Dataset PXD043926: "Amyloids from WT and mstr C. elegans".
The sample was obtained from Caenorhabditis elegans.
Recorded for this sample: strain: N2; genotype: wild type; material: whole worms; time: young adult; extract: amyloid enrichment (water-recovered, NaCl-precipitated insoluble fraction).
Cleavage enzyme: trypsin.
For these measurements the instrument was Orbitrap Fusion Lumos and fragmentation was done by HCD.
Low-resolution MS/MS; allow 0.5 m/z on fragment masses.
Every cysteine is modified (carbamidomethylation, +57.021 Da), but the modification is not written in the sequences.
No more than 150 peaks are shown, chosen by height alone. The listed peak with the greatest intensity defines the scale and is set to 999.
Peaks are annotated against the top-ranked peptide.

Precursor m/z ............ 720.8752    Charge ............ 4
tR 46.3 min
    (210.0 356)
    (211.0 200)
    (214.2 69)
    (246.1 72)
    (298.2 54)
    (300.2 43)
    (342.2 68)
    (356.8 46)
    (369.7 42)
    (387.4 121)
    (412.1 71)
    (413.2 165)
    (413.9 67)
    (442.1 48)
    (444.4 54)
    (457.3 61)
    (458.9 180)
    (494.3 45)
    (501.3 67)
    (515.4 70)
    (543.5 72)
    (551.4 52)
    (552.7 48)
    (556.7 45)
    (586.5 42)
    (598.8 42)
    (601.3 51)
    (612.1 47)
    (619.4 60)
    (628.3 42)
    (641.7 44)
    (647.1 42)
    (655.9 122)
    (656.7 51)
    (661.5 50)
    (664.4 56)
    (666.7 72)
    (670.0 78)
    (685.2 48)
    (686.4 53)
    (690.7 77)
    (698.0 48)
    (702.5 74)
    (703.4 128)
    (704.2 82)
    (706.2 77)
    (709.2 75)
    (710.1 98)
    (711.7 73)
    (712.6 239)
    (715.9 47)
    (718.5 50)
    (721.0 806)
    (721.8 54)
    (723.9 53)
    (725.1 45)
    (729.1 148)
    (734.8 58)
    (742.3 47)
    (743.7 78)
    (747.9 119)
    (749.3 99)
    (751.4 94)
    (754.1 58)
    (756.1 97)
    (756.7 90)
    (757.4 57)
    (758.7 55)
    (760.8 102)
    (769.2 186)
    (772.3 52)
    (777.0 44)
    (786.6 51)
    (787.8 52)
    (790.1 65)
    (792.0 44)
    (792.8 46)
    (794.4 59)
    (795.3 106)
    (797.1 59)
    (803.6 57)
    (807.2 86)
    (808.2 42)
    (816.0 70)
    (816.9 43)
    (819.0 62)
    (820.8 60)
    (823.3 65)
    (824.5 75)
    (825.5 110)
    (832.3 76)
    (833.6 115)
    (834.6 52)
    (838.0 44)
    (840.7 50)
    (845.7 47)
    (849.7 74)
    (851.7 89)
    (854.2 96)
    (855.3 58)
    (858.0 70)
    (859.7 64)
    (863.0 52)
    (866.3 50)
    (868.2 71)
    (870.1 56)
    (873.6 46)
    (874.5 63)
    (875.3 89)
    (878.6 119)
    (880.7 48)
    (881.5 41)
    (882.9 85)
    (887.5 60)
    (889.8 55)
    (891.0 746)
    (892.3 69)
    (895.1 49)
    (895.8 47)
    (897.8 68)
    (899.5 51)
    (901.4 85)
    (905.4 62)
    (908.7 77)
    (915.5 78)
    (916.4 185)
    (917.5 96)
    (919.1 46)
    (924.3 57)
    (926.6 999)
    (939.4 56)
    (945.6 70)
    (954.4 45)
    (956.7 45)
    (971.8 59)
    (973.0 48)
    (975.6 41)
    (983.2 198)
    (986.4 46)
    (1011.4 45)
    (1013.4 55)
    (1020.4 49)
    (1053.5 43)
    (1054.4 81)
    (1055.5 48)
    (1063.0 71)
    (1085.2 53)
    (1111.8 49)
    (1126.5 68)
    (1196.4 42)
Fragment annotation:
* 494.3 = y4
* 1054.4 = y10
* 712.6 = y14^2
* 769.2 = y15^2
* 833.6 = y16^2
* 891.0 = y17^2
* 983.2 = y19^2
* 214.2 = b2
* 342.2 = b3
* 916.4 = b8
* 458.9 = b8^2
* 878.6 = b16^2
* 655.9 = y13^2 or y19^3
* 926.6 = y18^2 or y9
* 917.5 = b8 13C
* 1055.5 = y10 13C
Best candidate: NVKTIAECLADELINAAKGSSNSYAIK - confident
Formula: C123H206N34O43S
Precursor error: +0.6 ppm
Share of listed intensity explained: 27%
Bonds covered: 10 of 26
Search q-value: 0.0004
Protein: Small ribosomal subunit protein uS7 (rps-5, P49041)
Taxon: Caenorhabditis elegans
Order not shown by the fragments: N1-V2, T4-C8, L9-A10, I14-A16, K18-S23, Y24-K27